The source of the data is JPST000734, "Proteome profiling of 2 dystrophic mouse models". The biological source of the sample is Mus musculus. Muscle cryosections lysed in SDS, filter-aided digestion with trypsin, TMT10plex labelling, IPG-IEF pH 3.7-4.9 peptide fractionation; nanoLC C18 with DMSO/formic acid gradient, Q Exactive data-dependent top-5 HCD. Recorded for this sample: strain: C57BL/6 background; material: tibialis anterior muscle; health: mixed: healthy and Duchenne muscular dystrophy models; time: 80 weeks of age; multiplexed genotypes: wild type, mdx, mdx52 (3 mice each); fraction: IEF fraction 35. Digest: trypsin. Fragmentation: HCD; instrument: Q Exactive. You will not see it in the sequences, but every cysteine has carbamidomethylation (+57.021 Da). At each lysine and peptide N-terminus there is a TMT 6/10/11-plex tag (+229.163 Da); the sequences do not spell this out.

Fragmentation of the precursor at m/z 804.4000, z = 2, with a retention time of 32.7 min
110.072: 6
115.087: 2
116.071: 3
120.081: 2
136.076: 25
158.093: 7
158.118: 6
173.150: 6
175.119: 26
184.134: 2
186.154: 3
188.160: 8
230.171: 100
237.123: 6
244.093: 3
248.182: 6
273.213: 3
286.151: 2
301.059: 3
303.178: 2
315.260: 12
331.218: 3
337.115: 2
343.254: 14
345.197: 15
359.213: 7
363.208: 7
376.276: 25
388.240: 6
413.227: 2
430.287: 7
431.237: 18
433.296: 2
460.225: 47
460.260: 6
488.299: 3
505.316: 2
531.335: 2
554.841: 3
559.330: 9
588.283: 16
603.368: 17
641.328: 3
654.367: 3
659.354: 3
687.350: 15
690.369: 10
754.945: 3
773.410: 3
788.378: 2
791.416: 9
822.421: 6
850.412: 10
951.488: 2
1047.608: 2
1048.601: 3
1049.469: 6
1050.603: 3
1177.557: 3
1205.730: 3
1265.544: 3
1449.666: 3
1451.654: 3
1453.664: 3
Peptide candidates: {"LSEMTE[Methyl]QDQQR": "favoured", "LSEMTEQD[Methyl]QQR": "outside chance"}
Too few site-determining ions to place the modification firmly.
Protein's organism: Mus musculus
Identified fragments under the best match: 175.119 is y_1+, 303.178 is y_2+, 431.237 is y_3+, 1049.469 is y_8+, 1265.544 is y_10+, 343.254 is b_1+, 430.287 is b_2+, 559.330 is b_3+, 690.369 is b_4+, 791.416 is b_5+, 1177.557 is b_8+, 158.093 is y_1-NH3+, 286.151 is y_2-NH3+, 413.227 is y_3-H2O+, 773.410 is b_5-H2O+, 315.260 is a_1+, 531.335 is a_3+, 230.171 is tag ion